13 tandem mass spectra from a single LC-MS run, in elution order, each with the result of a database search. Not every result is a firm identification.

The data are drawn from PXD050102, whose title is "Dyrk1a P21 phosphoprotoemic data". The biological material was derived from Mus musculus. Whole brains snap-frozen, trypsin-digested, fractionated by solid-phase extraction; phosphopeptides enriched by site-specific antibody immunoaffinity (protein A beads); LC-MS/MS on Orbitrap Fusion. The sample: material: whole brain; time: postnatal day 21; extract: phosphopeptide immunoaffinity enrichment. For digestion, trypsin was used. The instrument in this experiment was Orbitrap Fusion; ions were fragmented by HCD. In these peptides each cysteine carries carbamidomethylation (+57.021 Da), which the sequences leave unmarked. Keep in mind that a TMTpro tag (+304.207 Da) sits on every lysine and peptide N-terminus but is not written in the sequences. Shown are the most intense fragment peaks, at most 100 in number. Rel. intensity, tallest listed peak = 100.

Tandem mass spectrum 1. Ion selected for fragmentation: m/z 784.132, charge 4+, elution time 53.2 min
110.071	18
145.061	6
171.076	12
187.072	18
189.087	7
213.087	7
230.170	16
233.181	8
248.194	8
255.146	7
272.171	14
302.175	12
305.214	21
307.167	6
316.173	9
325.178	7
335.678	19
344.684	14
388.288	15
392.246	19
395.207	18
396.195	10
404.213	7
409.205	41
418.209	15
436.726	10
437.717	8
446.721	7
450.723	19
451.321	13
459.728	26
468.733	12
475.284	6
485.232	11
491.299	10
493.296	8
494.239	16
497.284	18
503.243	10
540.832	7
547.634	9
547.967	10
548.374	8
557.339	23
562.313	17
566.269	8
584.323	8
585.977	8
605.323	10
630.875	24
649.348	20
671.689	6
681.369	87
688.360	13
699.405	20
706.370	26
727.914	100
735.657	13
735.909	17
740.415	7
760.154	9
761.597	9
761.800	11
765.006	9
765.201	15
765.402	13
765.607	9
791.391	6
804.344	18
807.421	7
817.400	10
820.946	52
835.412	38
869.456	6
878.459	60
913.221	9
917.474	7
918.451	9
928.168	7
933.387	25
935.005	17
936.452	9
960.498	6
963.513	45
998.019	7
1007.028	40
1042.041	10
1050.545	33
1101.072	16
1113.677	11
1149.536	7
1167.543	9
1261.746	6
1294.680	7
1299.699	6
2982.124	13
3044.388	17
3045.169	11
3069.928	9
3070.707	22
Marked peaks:
y2 +PR: 272.171
y4 +PQ: 497.284
y6 +PS: 681.369
y7 +K: 1113.677
y7 2+: 557.339
y8 2+ +F: 630.875
y9 2+ +H: 699.405
y10 2+ +G: 727.914
y12 2+ +AD: 820.946
y12 3+: 547.634
y13 2+ +D: 878.459
y13 3+: 585.977
y14 2+ +L: 935.005
y15 2+ +G: 963.513
y16 2+ +S: 1007.028
y16 3+: 671.689
y17 2+ +S: 1050.545
y18 2+ +T: 1101.072
b1 +S: 392.246
b2 +T: 493.296
b5 +S[+79.9663]SG: 804.344
b6 +E: 933.387
y2-NH3: 255.146
y13-H2O 2+: 869.456
y16-H2O 2+: 998.019
y17-NH3 2+: 1042.041
b2-H2O: 475.284
b3-H3PO4: 562.313
b4-H3PO4: 649.348
b5-H3PO4: 706.370
b6-H3PO4: 835.412
b7-H3PO4: 936.452
b10-H3PO4: 1167.543
internal SG: 145.061
internal TS-H2O: 171.076
internal GE: 187.072
internal TS: 189.087
immonium H: 110.071
cleaved tag: 305.214
y12 3+ iso1: 547.967
Best hit: STS[+79.9663]SGETSSGLDADGHFKPSPQPR
Estimated probability: 0.75
Competing matches: STSS[+79.9663]GETSSGLDADGHFKPSPQPR [0.20]
Positional isomers that this scan does not fully resolve.
Taxon: Mus musculus

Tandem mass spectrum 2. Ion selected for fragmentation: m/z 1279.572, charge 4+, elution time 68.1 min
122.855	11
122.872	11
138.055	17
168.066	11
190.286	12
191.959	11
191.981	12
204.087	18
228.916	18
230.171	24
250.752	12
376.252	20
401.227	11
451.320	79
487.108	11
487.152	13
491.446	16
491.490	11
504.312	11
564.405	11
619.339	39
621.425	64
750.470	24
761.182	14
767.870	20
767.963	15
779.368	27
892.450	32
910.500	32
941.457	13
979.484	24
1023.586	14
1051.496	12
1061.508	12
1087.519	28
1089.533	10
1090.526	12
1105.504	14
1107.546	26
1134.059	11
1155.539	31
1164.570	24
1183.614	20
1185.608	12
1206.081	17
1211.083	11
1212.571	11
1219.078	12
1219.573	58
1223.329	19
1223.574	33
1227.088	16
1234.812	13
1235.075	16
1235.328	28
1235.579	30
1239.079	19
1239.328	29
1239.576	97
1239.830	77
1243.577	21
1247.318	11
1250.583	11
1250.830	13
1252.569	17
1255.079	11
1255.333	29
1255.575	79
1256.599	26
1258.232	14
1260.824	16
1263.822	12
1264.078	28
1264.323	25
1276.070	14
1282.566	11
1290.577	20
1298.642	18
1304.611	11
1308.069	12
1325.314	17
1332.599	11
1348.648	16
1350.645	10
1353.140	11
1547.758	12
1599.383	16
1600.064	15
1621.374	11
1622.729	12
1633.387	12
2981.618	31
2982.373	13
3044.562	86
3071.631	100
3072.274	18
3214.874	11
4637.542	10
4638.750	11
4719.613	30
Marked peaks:
y1 +K: 451.320
y2 +L: 564.405
y3 +G: 621.425
y4 +E: 750.470
y5 +C: 910.500
y6 +L: 1023.586
y7 +C: 1183.614
y8 +D: 1298.642
b1 +A: 376.252
b2 +Q: 504.312
b3 +D: 619.339
b4 +C: 779.368
b5 +I: 892.450
b6 +S: 979.484
b7 +Q: 1107.546
b8 +G: 1164.570
b10 +PS: 1348.648
b15 2+: 941.457
b17 2+ +GY: 1051.496
b19 2+ +AH: 1155.539
b20 2+ +Q: 1219.573
y19-H3PO4 2+: 1290.577
b7-H2O: 1089.533
b7-NH3: 1090.526
precursor-H3PO4 4+: 1255.079
precursor-H3PO4 4+ iso1: 1255.333
precursor-H3PO4 4+ iso2: 1255.575
Best hit: AQDCISQGPSPTPTHGYAHQPPLM[+15.9949]HS[+79.9663]ESM[+15.9949]EEDCLCEGLK
Estimated probability: 0.50
Competing matches: AQDCISQGPSPTPTHGYAHQPPLM[+15.9949]HSES[+79.9663]M[+15.9949]EEDCLCEGLK [0.45]
Positional isomers that this scan does not fully resolve.
Taxon: Mus musculus

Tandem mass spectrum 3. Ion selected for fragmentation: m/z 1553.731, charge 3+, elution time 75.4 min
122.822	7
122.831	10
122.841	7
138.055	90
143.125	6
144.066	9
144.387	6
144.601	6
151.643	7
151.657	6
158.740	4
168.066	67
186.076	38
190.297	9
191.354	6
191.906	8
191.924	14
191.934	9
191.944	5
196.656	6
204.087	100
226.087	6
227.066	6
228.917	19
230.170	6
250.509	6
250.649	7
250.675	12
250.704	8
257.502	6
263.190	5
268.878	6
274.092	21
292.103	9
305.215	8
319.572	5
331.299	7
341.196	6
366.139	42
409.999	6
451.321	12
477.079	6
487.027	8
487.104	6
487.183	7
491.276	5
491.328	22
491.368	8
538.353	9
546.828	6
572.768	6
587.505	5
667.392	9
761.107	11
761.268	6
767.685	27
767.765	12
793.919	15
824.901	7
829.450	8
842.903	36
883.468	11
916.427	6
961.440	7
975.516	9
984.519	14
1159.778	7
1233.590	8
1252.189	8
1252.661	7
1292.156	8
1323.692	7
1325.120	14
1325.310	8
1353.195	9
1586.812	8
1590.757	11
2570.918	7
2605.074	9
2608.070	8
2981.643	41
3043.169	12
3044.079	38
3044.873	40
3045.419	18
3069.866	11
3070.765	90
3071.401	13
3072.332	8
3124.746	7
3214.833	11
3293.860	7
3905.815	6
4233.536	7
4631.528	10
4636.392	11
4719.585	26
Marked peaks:
y1 +K: 451.321
y2 +S: 538.353
y3 +E: 667.392
y5 +SE: 883.468
y6 +T: 984.519
y9 +PEL: 1323.692
y12 2+ +PPS[+79.9663]: 842.903
b8: 1233.590
b12: 1590.757
y12-H3PO4: 1586.812
y12-H3PO4 2+: 793.919
cleaved tag: 305.215
Best hit: NIQQDNSEAGTQPQVQTDGQQTSQSPPS[+79.9663]PELTSEESK
Estimated probability: 0.90
Chemical formula: C176[13C]14H307N50[15N]4O79P | Intensity explained: 11% | Taxon: Mus musculus

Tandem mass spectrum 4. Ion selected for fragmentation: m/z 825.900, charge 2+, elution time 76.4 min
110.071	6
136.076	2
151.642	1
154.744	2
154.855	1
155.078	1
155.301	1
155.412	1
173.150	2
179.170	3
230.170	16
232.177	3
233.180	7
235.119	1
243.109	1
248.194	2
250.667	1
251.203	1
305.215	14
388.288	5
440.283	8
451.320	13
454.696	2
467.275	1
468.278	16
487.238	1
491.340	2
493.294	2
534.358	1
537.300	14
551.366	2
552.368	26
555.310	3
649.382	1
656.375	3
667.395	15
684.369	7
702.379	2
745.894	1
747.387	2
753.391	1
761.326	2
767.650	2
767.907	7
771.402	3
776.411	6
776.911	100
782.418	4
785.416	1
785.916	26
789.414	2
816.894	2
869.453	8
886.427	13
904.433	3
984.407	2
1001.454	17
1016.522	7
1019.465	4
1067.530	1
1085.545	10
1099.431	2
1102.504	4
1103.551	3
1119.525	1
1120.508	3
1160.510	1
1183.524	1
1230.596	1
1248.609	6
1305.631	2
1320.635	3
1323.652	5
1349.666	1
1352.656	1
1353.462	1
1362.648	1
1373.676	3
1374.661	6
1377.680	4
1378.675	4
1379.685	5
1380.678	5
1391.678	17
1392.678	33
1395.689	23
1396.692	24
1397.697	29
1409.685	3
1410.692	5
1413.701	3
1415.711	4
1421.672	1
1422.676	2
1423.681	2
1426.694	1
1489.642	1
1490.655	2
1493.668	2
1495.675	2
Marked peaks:
y1 +K: 451.320
y2 +T: 552.368
y3 +D: 667.395
y4 +D: 782.418
y5 +S: 869.453
y6 +F: 1016.522
y7 +S[+79.9663]: 1183.524
b1 +Y: 468.278
b5: 984.407
b6 +D: 1099.431
y2-H2O: 534.358
y3-H2O: 649.382
y7-H3PO4: 1085.545
b2-H3PO4: 537.300
b3-H3PO4: 684.369
b4-H3PO4: 771.402
b5-H3PO4: 886.427
b6-H3PO4: 1001.454
b7-H3PO4: 1102.504
a1: 440.283
precursor-H3PO4 2+: 776.911
precursor-H2O 2+: 816.894
immonium Y: 136.076
cleaved tag: 305.215
Best hit: YS[+79.9663]FSDDTK
Estimated probability: 0.95
Chemical formula: C58[13C]14H110N11[15N]4O26P | Intensity explained: 46% | Taxon: Mus musculus

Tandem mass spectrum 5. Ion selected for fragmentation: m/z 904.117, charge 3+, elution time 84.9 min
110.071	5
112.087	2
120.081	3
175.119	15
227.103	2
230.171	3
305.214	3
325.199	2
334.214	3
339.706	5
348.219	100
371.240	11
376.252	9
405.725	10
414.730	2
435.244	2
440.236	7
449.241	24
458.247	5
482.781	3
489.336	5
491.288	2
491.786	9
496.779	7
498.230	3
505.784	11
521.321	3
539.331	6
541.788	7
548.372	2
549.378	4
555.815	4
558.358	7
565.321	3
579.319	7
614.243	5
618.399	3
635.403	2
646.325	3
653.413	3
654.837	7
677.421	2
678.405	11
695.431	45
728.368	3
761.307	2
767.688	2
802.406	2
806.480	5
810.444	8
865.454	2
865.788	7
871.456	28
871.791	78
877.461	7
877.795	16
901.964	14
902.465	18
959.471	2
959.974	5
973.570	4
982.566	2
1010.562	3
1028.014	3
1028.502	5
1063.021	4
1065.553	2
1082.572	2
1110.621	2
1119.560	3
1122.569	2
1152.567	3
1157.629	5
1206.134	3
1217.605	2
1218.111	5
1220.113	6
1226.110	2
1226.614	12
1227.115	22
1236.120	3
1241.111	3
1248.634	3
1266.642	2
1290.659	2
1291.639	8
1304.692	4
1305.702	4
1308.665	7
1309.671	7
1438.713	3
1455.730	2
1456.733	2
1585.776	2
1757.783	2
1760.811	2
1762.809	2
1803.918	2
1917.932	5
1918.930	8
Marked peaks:
y1 +R: 175.119
y3 +PV: 371.240
y6 +PAR: 695.431
y6 2+: 348.219
y10: 1082.572
y10 2+: 541.788
y12 +PE: 1308.665
y12 2+: 654.837
y13 +F: 1455.730
y13 2+: 728.368
y16 2+ +SIF: 901.964
y17 +D: 1917.932
y17 2+: 959.471
y18 2+ +H: 1028.014
b1 +A: 376.252
b2 +L: 489.336
b6 2+: 498.230
y6-NH3: 678.405
y6-NH3 2+: 339.706
y10-NH3: 1065.553
y12-H2O: 1290.659
y12-NH3: 1291.639
y12-NH3 2+: 646.325
y13-NH3: 1438.713
y14-NH3: 1585.776
b3-H3PO4: 558.358
b6-H3PO4 2+: 449.241
b7-H3PO4: 1010.562
b7-H3PO4 2+: 505.784
b8-H3PO4: 1157.629
b8-H3PO4 2+: 579.319
b9-H3PO4: 1304.692
precursor-H3PO4 3+: 871.456
internal PE: 227.103
internal PAR: 325.199
internal PARPV: 521.321
internal PESGQD: 614.243
immonium H: 110.071
immonium R-NH3: 112.087
immonium F: 120.081
cleaved tag: 305.214
precursor-H3PO4 3+ iso1: 871.791
y16 2+ iso1: 902.465
y17 2+ iso1: 959.974
b9-H3PO4 iso1: 1305.702
y12 iso1: 1309.671
y13 iso1: 1456.733
y17 iso1: 1918.930
Best hit: ALS[+79.9663]HDSIFFPESGQDPARPVR
Estimated probability: 0.95
Chemical formula: C111[13C]7H182N31[15N]2O38P | Intensity explained: 69% | Taxon: Mus musculus

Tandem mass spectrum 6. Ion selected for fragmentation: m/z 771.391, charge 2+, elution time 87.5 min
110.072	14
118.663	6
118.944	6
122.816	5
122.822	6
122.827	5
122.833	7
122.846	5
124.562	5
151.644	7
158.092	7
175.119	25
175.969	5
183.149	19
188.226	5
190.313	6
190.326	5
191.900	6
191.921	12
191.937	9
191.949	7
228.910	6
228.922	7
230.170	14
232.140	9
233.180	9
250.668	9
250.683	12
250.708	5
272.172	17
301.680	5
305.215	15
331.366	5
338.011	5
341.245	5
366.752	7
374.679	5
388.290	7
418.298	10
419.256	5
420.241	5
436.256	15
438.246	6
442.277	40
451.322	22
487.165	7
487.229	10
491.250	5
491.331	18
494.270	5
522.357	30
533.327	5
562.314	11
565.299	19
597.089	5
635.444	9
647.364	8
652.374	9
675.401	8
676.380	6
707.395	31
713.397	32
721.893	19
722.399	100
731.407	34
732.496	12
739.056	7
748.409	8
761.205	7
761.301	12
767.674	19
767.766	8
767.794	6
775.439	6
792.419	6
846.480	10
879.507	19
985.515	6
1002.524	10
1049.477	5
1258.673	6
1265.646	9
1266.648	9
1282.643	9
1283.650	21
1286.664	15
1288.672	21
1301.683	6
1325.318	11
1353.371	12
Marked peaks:
y1 +R: 175.119
y2 +G: 232.140
y4 +PL: 442.277
b1 +M: 436.256
b2 +E: 565.299
b4 +PL: 775.439
b5 +A: 846.480
y1-NH3: 158.092
y9-H3PO4: 879.507
b7-H3PO4: 1002.524
precursor-H3PO4 2+: 722.399
cleaved tag: 305.215
Best hit: MEPLASS[+79.9663]PLGR
Estimated probability: 0.95
Competing matches: MEPLAS[+79.9663]SPLGR [0.05]
Positional isomers that this scan does not fully resolve.
Chemical formula: C57[13C]7H110N15[15N]2O22PS | Intensity explained: 26% | Taxon: Mus musculus

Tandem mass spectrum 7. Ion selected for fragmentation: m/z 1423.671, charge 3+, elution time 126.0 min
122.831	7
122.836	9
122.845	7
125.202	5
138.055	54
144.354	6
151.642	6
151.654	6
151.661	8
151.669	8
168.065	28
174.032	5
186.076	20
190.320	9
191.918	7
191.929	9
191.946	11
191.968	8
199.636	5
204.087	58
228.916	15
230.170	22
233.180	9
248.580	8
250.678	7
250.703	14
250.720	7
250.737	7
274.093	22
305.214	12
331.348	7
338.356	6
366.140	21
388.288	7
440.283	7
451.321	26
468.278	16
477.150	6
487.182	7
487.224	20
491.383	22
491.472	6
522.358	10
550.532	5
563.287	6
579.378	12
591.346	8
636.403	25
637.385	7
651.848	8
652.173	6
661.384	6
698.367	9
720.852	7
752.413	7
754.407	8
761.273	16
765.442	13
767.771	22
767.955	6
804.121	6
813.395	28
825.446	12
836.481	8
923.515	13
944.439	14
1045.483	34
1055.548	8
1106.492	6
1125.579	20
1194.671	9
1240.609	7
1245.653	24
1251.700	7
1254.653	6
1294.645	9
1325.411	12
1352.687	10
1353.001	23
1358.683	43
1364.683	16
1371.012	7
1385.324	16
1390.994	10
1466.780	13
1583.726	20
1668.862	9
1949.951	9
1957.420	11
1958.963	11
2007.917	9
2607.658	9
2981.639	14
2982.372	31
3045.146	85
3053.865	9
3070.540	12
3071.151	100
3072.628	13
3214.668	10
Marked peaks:
y1 +K: 451.321
y2 +A: 522.358
y3 +G: 579.378
y4 +G: 636.403
y5 +E: 765.442
y6 +A: 836.481
y7 +S: 923.515
y10 +TGL: 1194.671
y13 +SNA: 1466.780
y23 2+: 1294.645
b1 +Y: 468.278
b3 +TE: 698.367
b4 +D: 813.395
b5 +M: 944.439
b6 +T: 1045.483
y23-H3PO4 2+: 1245.653
b11-H3PO4: 1583.726
a1: 440.283
precursor-H3PO4 3+: 1390.994
cleaved tag: 305.214
Best hit: YTEDMTPTEQT[+79.9663]PRGS[+79.9663]MESLALSNATGLSAEGGAK
Estimated probability: 0.35
Competing matches: YTEDMTPTEQT[+79.9663]PRGSMES[+79.9663]LALSNATGLSAEGGAK [0.35]
Positional isomers that this scan does not fully resolve.

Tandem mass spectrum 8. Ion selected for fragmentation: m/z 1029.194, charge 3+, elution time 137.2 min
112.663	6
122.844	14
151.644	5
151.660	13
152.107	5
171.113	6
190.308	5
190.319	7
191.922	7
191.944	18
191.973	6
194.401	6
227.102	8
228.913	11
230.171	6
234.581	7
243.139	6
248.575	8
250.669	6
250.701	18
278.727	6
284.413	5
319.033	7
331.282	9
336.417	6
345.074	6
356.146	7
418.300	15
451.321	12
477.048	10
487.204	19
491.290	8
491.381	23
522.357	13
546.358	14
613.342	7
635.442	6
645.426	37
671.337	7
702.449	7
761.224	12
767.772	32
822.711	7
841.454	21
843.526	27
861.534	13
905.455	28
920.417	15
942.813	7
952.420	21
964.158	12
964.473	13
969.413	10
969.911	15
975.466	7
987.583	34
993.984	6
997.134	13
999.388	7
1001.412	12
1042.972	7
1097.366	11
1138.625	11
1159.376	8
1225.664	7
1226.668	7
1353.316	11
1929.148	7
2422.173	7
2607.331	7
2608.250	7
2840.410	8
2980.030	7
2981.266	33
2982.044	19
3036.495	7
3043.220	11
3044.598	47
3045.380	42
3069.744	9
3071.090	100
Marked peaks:
y1 +K: 451.321
y2 +A: 522.357
y3 +L: 635.442
y5 +PE: 861.534
y9 2+: 671.337
b1 +L: 418.300
b2 +Q: 546.358
b3 +V: 645.426
b5 +PT: 843.526
Best hit: LQVPTPEEMSNLTPESS[+79.9663]PELAK
Estimated probability: 0.65
Competing matches: LQVPTPEEMSNLTPES[+79.9663]SPELAK [0.15]
Positional isomers that this scan does not fully resolve.
Taxon: Mus musculus

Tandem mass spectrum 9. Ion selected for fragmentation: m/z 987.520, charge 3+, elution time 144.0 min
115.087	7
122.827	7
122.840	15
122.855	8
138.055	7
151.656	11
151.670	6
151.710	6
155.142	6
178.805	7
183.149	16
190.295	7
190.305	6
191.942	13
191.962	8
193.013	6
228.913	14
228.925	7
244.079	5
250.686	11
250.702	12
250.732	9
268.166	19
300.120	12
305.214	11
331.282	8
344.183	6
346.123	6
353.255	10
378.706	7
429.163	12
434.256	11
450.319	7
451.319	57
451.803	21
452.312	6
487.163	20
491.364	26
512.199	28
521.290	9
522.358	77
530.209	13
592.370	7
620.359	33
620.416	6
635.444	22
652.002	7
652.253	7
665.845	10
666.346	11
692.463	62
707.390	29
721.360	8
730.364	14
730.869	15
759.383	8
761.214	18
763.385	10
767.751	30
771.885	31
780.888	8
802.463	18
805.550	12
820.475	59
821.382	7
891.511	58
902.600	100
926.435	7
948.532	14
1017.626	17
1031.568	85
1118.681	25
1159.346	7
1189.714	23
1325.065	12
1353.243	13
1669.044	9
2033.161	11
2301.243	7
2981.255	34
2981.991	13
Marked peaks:
y1 +K: 451.319
y2 +A: 522.358
y3 +L: 635.444
y4 +G: 692.463
y5 +L: 805.550
y6 +P: 902.600
y6 2+: 451.803
y7 +D: 1017.626
y8 +T: 1118.681
y9 +A: 1189.714
b1 +E: 434.256
b2 +S: 521.290
b3 +V: 620.359
b4 +S: 707.390
b5 +L: 820.475
b6 +A: 891.511
b7 +G: 948.532
b5-H2O: 802.463
b8-H3PO4: 1031.568
internal PLG: 268.166
internal PSD: 300.120
internal ETL: 344.183
internal DET: 346.123
internal PSDE: 429.163
internal PSDET: 530.209
cleaved tag: 305.214
Best hit: ESVSLAGT[+79.9663]PSDETLATDPLGLAK
Estimated probability: 0.85
Competing matches: ESVSLAGTPS[+79.9663]DETLATDPLGLAK [0.15]
Positional isomers that this scan does not fully resolve.
Chemical formula: C113[13C]14H213N26[15N]4O47P | Intensity explained: 57% | Taxon: Mus musculus

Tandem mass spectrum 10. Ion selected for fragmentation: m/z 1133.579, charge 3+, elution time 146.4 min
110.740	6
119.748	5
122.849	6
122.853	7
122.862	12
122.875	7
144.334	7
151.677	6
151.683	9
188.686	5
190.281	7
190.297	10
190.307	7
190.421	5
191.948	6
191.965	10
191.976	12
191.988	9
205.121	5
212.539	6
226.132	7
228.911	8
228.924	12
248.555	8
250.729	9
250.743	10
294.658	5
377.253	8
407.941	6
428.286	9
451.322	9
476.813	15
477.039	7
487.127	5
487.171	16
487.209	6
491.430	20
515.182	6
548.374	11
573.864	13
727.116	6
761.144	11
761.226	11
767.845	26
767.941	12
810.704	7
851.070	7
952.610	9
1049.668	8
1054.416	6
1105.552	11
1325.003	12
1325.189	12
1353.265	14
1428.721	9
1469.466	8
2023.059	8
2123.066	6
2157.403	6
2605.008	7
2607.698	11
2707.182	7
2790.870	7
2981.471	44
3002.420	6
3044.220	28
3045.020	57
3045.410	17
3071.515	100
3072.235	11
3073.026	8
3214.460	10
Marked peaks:
y1 +K: 451.322
y2 +P: 548.374
y5 2+ +PPL: 428.286
y6 +P: 952.610
y6 2+: 476.813
y7 +P: 1049.668
y8 2+ +P: 573.864
b7: 1105.552
Best hit: ESEVCPVPTNS[+79.9663]PS[+79.9663]PPPLPPPPPLPK
Estimated probability: 0.65
Competing matches: ESEVCPVPT[+79.9663]NS[+79.9663]PSPPPLPPPPPLPK [0.15]; ESEVCPVPT[+79.9663]NSPS[+79.9663]PPPLPPPPPLPK [0.10]
Positional isomers that this scan does not fully resolve.
Taxon: Mus musculus

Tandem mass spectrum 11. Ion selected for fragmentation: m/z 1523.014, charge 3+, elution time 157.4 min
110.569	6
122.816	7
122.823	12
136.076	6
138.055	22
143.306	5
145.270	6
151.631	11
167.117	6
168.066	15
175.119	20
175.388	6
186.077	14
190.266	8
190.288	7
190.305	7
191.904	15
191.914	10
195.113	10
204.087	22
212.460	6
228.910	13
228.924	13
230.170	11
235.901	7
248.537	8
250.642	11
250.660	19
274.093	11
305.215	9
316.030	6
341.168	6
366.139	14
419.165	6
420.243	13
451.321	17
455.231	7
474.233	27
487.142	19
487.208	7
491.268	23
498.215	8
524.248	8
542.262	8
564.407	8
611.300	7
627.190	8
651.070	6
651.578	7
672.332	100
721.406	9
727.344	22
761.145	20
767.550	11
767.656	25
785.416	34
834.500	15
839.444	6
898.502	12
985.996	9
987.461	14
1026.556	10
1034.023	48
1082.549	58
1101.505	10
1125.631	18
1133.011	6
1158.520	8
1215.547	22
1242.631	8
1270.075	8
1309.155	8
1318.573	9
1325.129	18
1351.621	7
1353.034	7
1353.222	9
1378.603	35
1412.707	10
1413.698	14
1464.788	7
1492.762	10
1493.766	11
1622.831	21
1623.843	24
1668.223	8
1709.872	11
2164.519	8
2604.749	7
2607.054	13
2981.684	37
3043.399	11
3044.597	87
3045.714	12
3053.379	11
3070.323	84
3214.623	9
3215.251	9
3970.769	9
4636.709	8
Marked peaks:
y1 +R: 175.119
y4 +PSD: 474.233
y6 +PT: 672.332
y7 +L: 785.416
y8 +L: 898.502
y9 +Q: 1026.556
y10 +V: 1125.631
y13 +GDD: 1412.707
y15 +PI: 1622.831
y16 +S: 1709.872
y19 2+ +PPY: 1034.023
y20 2+ +P: 1082.549
b1 +D: 420.243
b3 +CF: 727.344
b5 +PY: 987.461
b6 +N: 1101.505
b7 +N: 1215.547
b8 +Y: 1378.603
y30-NH3 2+: 1668.223
internal PPPY: 455.231
internal PPPYS: 542.262
immonium Y: 136.076
cleaved tag: 305.215
y13 iso1: 1413.698
y15 iso1: 1623.843
Best hit: DCFPYNNYPDS[+79.9663]DDDTEAPPPYSPIGDDVQLLPTPSDR
Estimated probability: 0.65
Competing matches: DCFPYNNYPDSDDDT[+79.9663]EAPPPYSPIGDDVQLLPTPSDR [0.25]
Positional isomers that this scan does not fully resolve.
Taxon: Mus musculus

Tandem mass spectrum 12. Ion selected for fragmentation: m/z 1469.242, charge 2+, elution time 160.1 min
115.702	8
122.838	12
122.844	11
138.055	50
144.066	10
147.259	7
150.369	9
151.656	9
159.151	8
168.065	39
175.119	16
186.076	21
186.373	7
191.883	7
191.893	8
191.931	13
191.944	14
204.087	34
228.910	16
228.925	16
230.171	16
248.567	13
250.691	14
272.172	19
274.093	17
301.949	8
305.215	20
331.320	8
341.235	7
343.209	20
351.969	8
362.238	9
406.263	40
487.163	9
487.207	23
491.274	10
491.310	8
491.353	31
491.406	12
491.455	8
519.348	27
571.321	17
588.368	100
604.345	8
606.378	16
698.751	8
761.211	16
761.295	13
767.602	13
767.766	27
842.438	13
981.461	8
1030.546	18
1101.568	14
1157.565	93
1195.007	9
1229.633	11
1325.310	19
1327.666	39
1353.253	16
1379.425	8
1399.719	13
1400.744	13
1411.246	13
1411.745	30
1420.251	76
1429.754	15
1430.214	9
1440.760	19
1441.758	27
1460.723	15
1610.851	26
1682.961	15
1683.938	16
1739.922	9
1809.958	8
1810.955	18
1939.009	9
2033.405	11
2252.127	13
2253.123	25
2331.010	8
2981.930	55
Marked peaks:
y1 +R: 175.119
y2 +P: 272.172
y3 +A: 343.209
y5 +VE: 571.321
y8 +AAE: 842.438
y11 +PSM: 1157.565
y13 +GL: 1327.666
y14 +L: 1440.760
y16 +GL: 1610.851
y18 +AQ: 1809.958
y19 +E: 1939.009
y22 +PSE: 2252.127
b1 +T: 406.263
b2 +L: 519.348
b3-H3PO4: 588.368
b6-H2O: 981.461
b7-H3PO4: 1030.546
b8-H3PO4: 1101.568
b9-H3PO4: 1229.633
a2: 491.353
precursor-H3PO4 2+: 1420.251
precursor-NH3 2+: 1460.723
cleaved tag: 305.215
y14 iso1: 1441.758
y22 iso1: 2253.123
Best hit: TLS[+79.9663]PSEEAQGLLGLPSMAAEVEAPR
Estimated probability: 0.95
Chemical formula: C117[13C]7H207N30[15N]2O45PS | Intensity explained: 45% | Taxon: Mus musculus

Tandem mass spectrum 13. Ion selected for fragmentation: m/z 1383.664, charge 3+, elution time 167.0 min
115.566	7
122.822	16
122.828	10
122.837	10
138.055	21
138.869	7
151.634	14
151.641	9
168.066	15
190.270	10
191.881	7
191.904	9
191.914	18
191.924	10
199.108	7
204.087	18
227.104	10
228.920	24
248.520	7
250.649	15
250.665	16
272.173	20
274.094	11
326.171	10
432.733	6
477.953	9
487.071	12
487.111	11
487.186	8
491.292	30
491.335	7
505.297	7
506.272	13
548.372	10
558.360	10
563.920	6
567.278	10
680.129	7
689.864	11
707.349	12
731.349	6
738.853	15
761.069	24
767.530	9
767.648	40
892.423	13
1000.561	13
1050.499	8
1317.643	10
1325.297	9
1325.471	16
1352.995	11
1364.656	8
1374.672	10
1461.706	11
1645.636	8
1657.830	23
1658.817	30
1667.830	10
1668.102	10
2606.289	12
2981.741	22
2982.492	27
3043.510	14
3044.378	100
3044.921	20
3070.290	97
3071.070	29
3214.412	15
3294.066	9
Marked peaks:
y6: 707.349
y9 +LDD: 1050.499
y12 +PGI: 1317.643
y13 +G: 1374.672
y14 +S: 1461.706
y14 2+: 731.349
b14: 1657.830
b3-H3PO4: 558.360
Best hit: LAS[+79.9663]PSGSTSSGLEVVAPEVTS[+79.9663]APVSGPGILDDSATICR
Estimated probability: 0.10
Competing matches: LAS[+79.9663]PSGSTSS[+79.9663]GLEVVAPEVTSAPVSGPGILDDSATICR [0.10]; LAS[+79.9663]PSGSTS[+79.9663]SGLEVVAPEVTSAPVSGPGILDDSATICR [0.05]; LAS[+79.9663]PSGS[+79.9663]TSSGLEVVAPEVTSAPVSGPGILDDSATICR [0.05]
Positional isomers that this scan does not fully resolve.